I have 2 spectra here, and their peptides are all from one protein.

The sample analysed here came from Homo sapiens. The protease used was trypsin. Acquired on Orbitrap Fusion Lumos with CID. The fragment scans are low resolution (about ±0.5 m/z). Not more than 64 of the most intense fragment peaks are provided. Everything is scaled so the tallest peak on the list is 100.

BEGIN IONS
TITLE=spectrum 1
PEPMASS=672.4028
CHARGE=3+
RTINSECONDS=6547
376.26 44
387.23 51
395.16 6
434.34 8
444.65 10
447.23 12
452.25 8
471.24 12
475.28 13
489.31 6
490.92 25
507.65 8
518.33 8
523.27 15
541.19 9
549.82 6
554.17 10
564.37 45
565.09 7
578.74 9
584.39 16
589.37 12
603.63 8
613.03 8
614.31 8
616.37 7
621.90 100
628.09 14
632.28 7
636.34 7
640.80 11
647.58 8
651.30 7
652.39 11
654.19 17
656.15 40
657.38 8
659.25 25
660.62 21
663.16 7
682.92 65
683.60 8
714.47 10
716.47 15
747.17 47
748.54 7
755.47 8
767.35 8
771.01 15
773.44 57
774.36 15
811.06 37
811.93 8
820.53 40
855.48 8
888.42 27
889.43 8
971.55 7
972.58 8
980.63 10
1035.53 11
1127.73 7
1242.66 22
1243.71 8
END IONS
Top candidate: LK(tmt)IPEGLFDPSNVK(tmt) (confidence 99%)
Annotated peaks: {"376.26": "y1", "475.28": "y2", "589.37": "y3", "773.44": "y5", "387.23": "y5++", "888.42": "y6", "1035.53": "y7", "518.33": "y7++", "603.63": "y9++", "716.47": "y11++", "471.24": "b2", "584.39": "b3", "434.34": "b6++", "980.63": "b7", "490.92": "b7++", "1127.73": "b8", "564.37": "b8++", "1242.66": "b9", "621.90": "b9++", "771.01": "b12++", "820.53": "b13++", "755.47": "y5-H2O", "613.03": "b9-H2O++", "774.36": "y5 M+1", "889.43": "y6 M+1", "1243.71": "b9 M+1"}

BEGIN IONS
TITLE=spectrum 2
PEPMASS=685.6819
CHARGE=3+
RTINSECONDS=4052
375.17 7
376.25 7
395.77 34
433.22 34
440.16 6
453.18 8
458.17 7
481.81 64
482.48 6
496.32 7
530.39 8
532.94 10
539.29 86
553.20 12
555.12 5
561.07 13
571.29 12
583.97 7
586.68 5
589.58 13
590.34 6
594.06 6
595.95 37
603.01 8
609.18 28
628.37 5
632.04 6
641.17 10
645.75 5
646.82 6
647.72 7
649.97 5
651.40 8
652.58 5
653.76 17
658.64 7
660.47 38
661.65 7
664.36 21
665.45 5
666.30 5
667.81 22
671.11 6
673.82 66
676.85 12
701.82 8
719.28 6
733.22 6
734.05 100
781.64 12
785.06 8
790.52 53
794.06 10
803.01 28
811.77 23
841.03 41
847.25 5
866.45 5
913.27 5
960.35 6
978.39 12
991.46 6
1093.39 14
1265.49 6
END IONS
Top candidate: DDGSTLM(ox)EIDGDK(tmt)GK(tmt) (confidence 99%)
Annotated peaks: {"790.52": "y3", "395.77": "y3++", "453.18": "y4++", "481.81": "y5++", "539.29": "y6++", "595.95": "y7++", "660.47": "y8++", "734.05": "y9++", "841.03": "y11++", "561.07": "y11+++", "609.18": "y13+++", "375.17": "b4", "978.39": "b9", "1093.39": "b10", "1265.49": "b12", "811.77": "b13++", "651.40": "y8-H2O++", "781.64": "y10-H2O++", "458.17": "b5-H2O", "571.29": "b6-H2O", "847.25": "b8-H2O", "960.35": "b9-H2O", "803.01": "b13-H2O++", "433.22": "y2 or b8++"}

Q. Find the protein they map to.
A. Actin-like protein 6A (ACTL6A, O96019).

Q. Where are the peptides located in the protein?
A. DDGSTLMEIDGDKGK (48-62), LKIPEGLFDPSNVK (302-315).

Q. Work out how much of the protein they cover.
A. The covered part amounts to 29 of 429 residues (7%).